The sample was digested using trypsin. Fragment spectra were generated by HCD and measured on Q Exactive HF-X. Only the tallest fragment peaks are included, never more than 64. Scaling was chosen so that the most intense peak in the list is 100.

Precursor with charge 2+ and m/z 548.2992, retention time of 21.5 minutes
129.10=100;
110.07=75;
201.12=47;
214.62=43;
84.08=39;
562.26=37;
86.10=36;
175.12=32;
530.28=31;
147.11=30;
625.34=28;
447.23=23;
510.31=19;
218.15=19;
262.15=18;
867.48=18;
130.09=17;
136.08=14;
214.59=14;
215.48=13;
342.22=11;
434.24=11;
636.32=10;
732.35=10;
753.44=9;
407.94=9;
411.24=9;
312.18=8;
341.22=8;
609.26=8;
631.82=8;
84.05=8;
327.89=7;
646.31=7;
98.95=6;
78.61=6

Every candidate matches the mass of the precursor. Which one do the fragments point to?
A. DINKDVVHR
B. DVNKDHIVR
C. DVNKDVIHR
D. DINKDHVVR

Option A, DINKDVVHR.

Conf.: confident, 99%
Fragment ions: 84.08 (immonium K-NH3) | 86.10 (immonium L/I) | 110.07 (immonium H) | 175.12 (y1) | 201.12 (a2) | 312.18 (y2) | 411.24 (y3) | 434.24 (y7²⁺) | 510.31 (y4) | 625.34 (y5) | 753.44 (y6) | 867.48 (y7)